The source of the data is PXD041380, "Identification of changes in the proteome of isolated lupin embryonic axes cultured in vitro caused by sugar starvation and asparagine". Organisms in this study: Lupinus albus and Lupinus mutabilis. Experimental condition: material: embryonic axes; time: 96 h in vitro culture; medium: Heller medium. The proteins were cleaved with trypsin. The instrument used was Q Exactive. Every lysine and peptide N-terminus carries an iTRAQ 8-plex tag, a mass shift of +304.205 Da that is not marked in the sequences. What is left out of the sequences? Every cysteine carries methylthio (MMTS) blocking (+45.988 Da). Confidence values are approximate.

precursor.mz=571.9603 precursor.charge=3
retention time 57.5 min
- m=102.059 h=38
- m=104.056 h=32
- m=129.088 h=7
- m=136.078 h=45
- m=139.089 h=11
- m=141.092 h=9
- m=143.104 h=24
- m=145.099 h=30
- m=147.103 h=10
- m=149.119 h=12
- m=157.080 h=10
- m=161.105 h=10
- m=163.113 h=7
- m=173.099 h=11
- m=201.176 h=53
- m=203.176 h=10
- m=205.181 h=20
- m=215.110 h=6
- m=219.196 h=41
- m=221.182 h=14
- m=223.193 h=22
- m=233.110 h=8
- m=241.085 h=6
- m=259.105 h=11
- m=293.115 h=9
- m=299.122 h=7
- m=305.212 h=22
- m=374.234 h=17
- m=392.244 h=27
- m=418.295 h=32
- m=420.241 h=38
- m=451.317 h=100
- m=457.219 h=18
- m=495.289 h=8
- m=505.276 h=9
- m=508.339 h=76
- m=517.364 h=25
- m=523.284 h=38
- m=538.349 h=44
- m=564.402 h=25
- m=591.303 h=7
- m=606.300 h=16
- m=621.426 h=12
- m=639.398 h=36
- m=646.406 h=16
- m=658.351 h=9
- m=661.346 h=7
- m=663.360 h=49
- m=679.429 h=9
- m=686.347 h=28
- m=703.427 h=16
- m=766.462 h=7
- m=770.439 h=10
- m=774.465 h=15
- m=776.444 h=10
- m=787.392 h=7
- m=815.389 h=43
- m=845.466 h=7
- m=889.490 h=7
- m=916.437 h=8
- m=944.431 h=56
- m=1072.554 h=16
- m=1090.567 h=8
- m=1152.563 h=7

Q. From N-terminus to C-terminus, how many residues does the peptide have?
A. It contains 9 residues.

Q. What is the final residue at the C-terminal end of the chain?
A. Lysine, written K.

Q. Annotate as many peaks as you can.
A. 451.317 y1+, 944.431 b5+, 538.349 y2+, 815.389 b4+, 523.284 b2+, 639.398 y3+, 686.347 b3+, 392.244 b1+, 305.212 tag ion, 770.439 y4+, 505.276 b2-H2O+, 658.351 a3+, 916.437 a5+, 495.289 a2+, 787.392 a4+

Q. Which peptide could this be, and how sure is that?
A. SMYEEMTSK (0.99)